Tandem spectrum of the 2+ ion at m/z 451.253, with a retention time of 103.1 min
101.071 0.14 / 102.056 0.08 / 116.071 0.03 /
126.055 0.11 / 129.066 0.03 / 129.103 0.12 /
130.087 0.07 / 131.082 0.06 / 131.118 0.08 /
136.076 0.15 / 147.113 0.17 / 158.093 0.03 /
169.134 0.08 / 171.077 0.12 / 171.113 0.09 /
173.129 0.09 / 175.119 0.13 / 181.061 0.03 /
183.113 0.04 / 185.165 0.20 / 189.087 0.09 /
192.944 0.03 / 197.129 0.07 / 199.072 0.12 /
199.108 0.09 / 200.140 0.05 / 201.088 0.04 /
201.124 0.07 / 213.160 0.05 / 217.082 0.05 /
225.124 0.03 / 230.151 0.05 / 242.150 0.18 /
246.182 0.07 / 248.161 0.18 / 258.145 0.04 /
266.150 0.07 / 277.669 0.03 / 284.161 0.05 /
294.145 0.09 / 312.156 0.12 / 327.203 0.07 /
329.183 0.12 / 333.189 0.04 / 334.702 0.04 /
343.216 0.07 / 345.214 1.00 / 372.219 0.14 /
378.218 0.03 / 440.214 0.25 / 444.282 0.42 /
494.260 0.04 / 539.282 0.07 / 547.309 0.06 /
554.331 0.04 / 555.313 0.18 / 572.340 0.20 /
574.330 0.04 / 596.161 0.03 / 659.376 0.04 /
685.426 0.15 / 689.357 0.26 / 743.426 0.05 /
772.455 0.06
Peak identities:
mz,ion
101.071,immonium Q
102.056,a1
129.103,y1-18
130.087,y1-17
147.113,y1
169.134,internal VP-28
171.113,internal PT-28
173.129,internal SL-28
183.113,internal SL-18
189.087,a2
197.129,internal VP
199.072,b2-18
199.108,internal PT
201.124,internal SL
217.082,b2
230.151,y2-18
242.150,internal LQ
248.161,y2
277.669,y5-18^2+
312.156,b3-18
327.203,y3-18
329.183,internal SLQ
334.702,y6-17^2+
343.216,y6^2+
345.214,y3
378.218,y7-17^2+
440.214,b4-18
444.282,y4
539.282,b5-18
554.331,y5-18
555.313,y5-17
572.340,y5
685.426,y6
772.455,y7
Rank 1: ESLQVPTK
Reliability: firm
Mods: none; Elemental formula: C39H68N10O14; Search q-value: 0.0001; Observed mass: 900.491 Da

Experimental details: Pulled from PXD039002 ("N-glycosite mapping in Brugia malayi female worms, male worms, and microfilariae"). Species of origin: Brugia malayi. The study maps N-linked glycosylation sites across the proteome of the filarial parasite Brugia malayi at three host stages: adult female worms, adult male worms and microfilariae. Tryptic peptides were deglycosylated with PNGase F in 18O water, either without enrichment (total) or after Fbs1-GYR enrichment of N-glycopeptides. Each stage sample was a pooled lysate analysed in technical triplicate. Sample conditions: material: whole worms; time: adult male; treatment: PNGase F deglycosylation in 18O water; extract: total tryptic peptides (no enrichment). Proteolytic enzyme: trypsin. For these measurements the instrument was Q Exactive.